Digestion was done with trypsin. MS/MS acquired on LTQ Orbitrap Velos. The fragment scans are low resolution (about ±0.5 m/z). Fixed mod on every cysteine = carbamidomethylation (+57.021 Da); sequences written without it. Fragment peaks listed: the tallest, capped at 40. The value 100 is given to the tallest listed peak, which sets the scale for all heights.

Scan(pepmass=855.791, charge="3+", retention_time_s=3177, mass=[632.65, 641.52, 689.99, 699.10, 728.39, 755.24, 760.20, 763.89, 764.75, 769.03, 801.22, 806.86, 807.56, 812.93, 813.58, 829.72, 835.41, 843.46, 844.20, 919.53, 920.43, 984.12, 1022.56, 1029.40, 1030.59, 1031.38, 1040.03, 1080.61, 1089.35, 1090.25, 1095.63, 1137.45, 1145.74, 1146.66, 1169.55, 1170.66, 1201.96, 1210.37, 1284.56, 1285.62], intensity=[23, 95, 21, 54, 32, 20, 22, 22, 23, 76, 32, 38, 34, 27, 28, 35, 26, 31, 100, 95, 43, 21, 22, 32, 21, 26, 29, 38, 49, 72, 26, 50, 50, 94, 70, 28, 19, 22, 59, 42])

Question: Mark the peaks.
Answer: [(728.39, "y_6"), (843.46, "y_7 +D"), (641.52, "y_11²⁺"), (699.10, "y_12²⁺ +D"), (829.72, "y_14²⁺ +FD"), (1169.55, "b_10"), (1284.56, "b_11 +D"), (769.03, "b_13²⁺ +HD"), (919.53, "b_16²⁺ +SVD"), (1040.03, "b_18²⁺ +KI"), (1089.35, "b_19²⁺ +V"), (689.99, "y_12-H2O²⁺"), (1210.37, "b_21²⁺ or y_21-H2O²⁺"), (1170.66, "b_10 M+1"), (1285.62, "b_11 M+1")]

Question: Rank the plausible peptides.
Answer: KRGFAFVTFDDHDSVDKIVIQK
ID confidence: high
Other contenders: nothing close

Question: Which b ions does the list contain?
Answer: b10, b11, b13, b16, b18 and b19.